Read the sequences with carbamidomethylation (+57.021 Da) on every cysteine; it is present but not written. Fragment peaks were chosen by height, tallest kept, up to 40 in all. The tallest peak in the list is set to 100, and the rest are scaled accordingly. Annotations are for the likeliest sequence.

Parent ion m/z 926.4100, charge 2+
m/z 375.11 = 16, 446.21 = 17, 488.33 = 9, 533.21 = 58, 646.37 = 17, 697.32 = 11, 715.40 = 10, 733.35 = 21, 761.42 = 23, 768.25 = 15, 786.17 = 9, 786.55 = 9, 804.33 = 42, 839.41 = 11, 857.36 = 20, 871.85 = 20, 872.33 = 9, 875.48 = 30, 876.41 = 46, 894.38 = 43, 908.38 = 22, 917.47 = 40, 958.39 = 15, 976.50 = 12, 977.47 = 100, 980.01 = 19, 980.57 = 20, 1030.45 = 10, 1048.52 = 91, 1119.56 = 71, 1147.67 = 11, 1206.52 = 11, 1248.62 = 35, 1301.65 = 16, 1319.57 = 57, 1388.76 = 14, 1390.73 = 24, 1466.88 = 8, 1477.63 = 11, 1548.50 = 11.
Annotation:
m/z 375.11: y3
m/z 446.21: y4
m/z 533.21: b6 or y5
m/z 646.37: y6
m/z 715.40: b8-H2O
m/z 733.35: b8
m/z 761.42: y7
m/z 804.33: b9
m/z 839.41: y17++
m/z 857.36: b10-H2O
m/z 875.48: b10
m/z 876.41: y8
m/z 917.47: prec-H2O++
m/z 958.39: b11-H2O
m/z 976.50: b11
m/z 977.47: y9
m/z 1030.45: y10-H2O
m/z 1048.52: y10
m/z 1119.56: y11
m/z 1206.52: b13
m/z 1248.62: y12
m/z 1301.65: y13-H2O or b14-H2O
m/z 1319.57: y13
m/z 1390.73: y14
m/z 1477.63: b16
Peptide: SSSAEAAEAATDDLSAAER
Estimated confidence: 99%
Theoretical neutral mass: 1850.8130 Da
Precursor mass error: -4.1 ppm
Bonds covered: 12 of 18
Protein: Uncharacterized protein (AB1Y20_019889, A0AB34JS46)
Organism: Prymnesium parvum
Residues whose order the peaks leave open: S3-E5, L14-S15, A17-R19

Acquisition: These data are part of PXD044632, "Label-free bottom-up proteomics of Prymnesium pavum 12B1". Sample origin: Prymnesium parvum. Peptides were produced with trypsin as the protease. Spectra were recorded on Orbitrap Fusion using CID fragmentation. MS2 resolution: low (0.5 m/z tolerance).